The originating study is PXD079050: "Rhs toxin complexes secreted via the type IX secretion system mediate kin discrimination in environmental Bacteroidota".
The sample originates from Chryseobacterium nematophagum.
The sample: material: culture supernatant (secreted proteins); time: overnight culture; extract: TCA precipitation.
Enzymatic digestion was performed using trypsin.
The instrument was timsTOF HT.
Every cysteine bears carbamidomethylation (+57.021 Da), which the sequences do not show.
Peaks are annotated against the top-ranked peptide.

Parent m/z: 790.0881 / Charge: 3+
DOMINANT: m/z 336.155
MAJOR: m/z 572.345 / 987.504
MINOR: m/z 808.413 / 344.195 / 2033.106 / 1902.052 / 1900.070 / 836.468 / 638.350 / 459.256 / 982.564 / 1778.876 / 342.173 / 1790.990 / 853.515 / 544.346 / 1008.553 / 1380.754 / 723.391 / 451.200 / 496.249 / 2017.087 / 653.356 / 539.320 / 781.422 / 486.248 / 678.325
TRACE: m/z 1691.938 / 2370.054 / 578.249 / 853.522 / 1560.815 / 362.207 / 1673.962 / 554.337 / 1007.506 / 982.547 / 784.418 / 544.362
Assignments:
- 336.16: y3
- 344.20: b3-H2O
- 362.21: b3
- 459.26: b4
- 539.32: internal PTIVQ
- 544.35: a5
- 554.34: b5-H2O
- 572.35: b5
- 578.25: y5
- 638.35: internal PLAEVQ
- 653.36: internal PTIVQN
- 784.42: precursor-NH3 3+
- 853.52: b8
- 982.56: b9
- 1380.75: b13
- 1560.82: b15-H2O
- 1691.94: b16
- 1778.88: y17-H2O
- 1790.99: b17
- 1902.05: b18-NH3
- 2033.11: b19
Best match: FTLPIPLAEVQGNPTIVQNPGY - probable
Elemental formula: C110H170N26O32; Theoretical neutral mass: 2367.2474 Da; Precursor error: -2.1 ppm; Cleavages seen: 9 of 21; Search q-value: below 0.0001; Precursor neutral mass: 2367.242 Da